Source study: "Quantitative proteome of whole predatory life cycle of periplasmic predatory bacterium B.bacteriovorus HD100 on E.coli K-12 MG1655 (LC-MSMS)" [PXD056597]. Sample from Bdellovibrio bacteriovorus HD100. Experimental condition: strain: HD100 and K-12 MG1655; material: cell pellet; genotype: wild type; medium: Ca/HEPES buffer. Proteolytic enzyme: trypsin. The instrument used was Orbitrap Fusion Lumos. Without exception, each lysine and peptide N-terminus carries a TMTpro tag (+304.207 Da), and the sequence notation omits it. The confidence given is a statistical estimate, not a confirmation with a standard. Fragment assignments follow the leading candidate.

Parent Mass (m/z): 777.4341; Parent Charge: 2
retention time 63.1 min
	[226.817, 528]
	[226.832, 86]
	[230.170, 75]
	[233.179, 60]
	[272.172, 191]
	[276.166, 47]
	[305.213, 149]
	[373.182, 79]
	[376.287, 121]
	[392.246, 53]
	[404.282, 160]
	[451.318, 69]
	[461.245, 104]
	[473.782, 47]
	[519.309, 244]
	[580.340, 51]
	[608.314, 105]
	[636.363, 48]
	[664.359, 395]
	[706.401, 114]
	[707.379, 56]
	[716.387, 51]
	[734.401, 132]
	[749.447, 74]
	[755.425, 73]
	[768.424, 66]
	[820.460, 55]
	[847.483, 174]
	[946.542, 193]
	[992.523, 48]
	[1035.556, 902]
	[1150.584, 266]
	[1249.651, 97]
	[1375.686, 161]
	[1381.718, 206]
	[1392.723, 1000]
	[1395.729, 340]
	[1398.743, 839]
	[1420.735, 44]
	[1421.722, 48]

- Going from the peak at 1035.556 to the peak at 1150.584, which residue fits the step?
  The gap equals 115.028 and corresponds to aspartate (D), which has a residue mass of 115.027.

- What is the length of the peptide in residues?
  It has 12 residues.

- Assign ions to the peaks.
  {"276.166": "y2", "461.245": "y4", "608.314": "y5", "707.379": "y6", "820.460": "y7", "1035.556": "y10", "1150.584": "y11", "404.282": "b1", "519.309": "b2", "734.401": "b5", "847.483": "b6", "946.542": "b7", "373.182": "y3-NH3", "716.387": "b5-H2O", "376.287": "a1", "706.401": "a5", "768.424": "precursor-H2O 2+", "305.213": "whole tag"}

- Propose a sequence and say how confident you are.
  1. VDGGTIVFANTR (99%)

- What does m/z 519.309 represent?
  The ion at m/z 519.309 is b2, corresponding to the first 2 residues (VD), charge 1+.

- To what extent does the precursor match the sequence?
  Since the calculated m/z is 777.4340, the error works out to +0.2 ppm.

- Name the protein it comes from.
  RNA helicase (Bd1370, Q6MN90), residues 300 to 311.